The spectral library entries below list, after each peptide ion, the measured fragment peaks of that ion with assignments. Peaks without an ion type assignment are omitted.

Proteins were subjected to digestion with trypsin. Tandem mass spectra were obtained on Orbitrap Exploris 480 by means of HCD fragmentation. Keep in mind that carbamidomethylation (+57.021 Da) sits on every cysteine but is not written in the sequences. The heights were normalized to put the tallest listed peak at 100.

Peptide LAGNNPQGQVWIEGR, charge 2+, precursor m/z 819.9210
157.133 7 a2
172.072 3 int(GN)
175.119 8 y1
185.128 9 b2
198.123 4 int(PQ-CO)
226.118 15 int(PQ)
232.140 19 y2
242.149 4 b3
283.140 4 int(PQG)
286.114 5 int(GNN)
356.192 6 b4
357.151 5 int(AGNN)
361.182 24 y3
453.209 11 b5-NH3
470.235 11 b5
474.266 15 y4
510.267 3 int(PQGQV)
567.290 3 b6
585.306 26 y10^2
660.346 29 y5
678.320 3 b7-NH3
759.415 17 y6
944.494 38 y8
1055.527 4 y9-NH3
1072.553 13 y9
1152.575 6 y10-NH3
1169.604 100 y10
1283.647 13 y11
1454.716 4 y13
Posterior probability: 99%

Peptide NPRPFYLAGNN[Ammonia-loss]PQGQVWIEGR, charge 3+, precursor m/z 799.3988
120.081 19 Imm-F
129.066 14 int(AG)
136.076 41 Imm-Y
159.092 24 Imm-W
175.119 19 y1
186.088 14 int(QG)
226.119 49 int(PQ)
232.140 46 y2
245.129 12 int(PF)
269.088 16 int(GNN[Ammonia-loss])
340.124 13 int(AGNN[Ammonia-loss])
361.182 31 y3
368.203 12 b3
444.740 17 b7^2
474.267 34 y4
576.793 25 y10-NH3^2
585.307 36 y10^2
612.324 18 b5
625.302 13 y11-NH3^2
660.347 75 y5
710.834 11 y13-NH3^2
718.339 11 b13-NH3^2
718.841 11 b13-NH3^2+i
726.853 33 b13^2
727.354 55 b13^2+i
759.417 30 y6
775.390 37 b6
887.477 15 y7
888.474 42 b7
927.469 16 y8-NH3
928.472 18 y8-NH3+i
944.495 100 y8
959.509 23 b8
1016.533 21 b9
1055.526 20 y9-NH3
1072.550 19 y9
1073.552 20 y9+i
1130.568 31 b10
1152.579 13 y10-NH3
1169.607 50 y10
1227.589 34 b11
Posterior probability: 85%
Alternatives: NPRPFYLAGN[Ammonia-loss]NPQGQVWIEGR, 5%

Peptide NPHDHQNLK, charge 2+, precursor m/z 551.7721
110.071 61 Imm-H
129.102 47 y1-H2O
130.086 28 y1-NH3
147.112 40 y1
184.108 10 a2
195.076 26 b2-NH3
212.103 6 b2
235.119 10 int(PH)
242.186 6 y2-H2O
253.093 34 int(HD)
260.197 16 y2
266.124 7 int(HQ)
331.151 16 b3-H2O
332.135 7 b3-NH3
365.155 13 b6^2
374.239 12 y3
380.167 7 int(HQN)
413.171 6 b7-H2O^2
413.666 10 b7-NH3^2
422.177 14 b7^2
437.219 10 y7-H2O^2
437.712 9 y7-NH3^2
446.224 100 y7^2
484.288 5 y4-H2O
485.269 8 y4-NH3
485.745 6 y8-H2O^2
487.202 7 int(PHDH)
493.250 6 int(HQNL)
494.751 28 y8^2
495.196 8 int(DHQN)
502.297 12 y4
518.209 9 int(HDHQ)
542.766 10 prec-H2O^2
543.260 18 prec-NH3^2
639.357 41 y5
729.305 7 b6
754.384 46 y6
826.321 5 b7-NH3
891.442 21 y7
Posterior probability: 99%